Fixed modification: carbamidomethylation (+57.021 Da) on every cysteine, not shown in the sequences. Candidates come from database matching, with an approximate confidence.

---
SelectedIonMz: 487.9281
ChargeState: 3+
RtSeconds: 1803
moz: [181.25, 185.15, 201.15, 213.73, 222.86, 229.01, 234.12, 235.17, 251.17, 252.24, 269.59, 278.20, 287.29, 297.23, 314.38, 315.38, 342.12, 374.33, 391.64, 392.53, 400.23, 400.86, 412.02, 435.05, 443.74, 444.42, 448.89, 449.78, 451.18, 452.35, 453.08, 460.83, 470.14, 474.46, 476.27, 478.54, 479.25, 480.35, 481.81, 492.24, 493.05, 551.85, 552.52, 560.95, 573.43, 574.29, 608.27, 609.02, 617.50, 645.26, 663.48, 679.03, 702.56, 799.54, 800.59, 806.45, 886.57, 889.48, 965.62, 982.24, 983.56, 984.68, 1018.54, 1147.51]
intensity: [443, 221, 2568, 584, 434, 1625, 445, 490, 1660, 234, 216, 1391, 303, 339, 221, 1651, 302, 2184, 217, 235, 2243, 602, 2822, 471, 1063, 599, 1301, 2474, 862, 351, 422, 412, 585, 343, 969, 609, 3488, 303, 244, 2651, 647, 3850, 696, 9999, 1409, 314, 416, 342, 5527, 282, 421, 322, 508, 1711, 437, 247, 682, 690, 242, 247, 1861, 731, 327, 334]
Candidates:
1. DLLHPSPEEEK[+6.0201]R[+6.0201]: 0.99
PTMs: a heavy SILAC label on K11 and a heavy SILAC label on R12
Formula: C50[13C]12H100N18O22
Monoisotopic mass: 1460.7662 Da
Mass error: -2.6 ppm
Explained intensity: 73%
Backbone bonds with an ion: 11 of 11
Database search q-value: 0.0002
Residues the ladder does not order: none
Ion assignments: 181.25 (y1), 315.38 (y2), 444.42 (y3), 222.86 (y3^2), 573.43 (y4), 287.29 (y4^2), 702.56 (y5), 799.54 (y6), 400.23 (y6^2), 886.57 (y7), 443.74 (y7^2), 983.56 (y8), 492.24 (y8^2), 560.95 (y9^2), 374.33 (y9^3), 617.50 (y10^2), 412.02 (y10^3), 449.78 (y11^3), 479.25 (b4), 663.48 (b6), 889.48 (b8), 1018.54 (b9), 1147.51 (b10), 551.85 (y9-18^2), 201.15 (a2), 480.35 (b4 13C), 800.59 (y6 13C), 984.68 (y8 13C)

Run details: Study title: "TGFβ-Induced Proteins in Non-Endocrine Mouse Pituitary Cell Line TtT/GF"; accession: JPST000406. Species of origin: Mus musculus. Sample details: strain: TtT/GF; material: cultured cells; silac mix: vehicle (light) and TGFβ (heavy); fraction: fraction 5. The protease here was trypsin. The mass spectrometer was LTQ Orbitrap. Fragment tolerance: 0.5 m/z.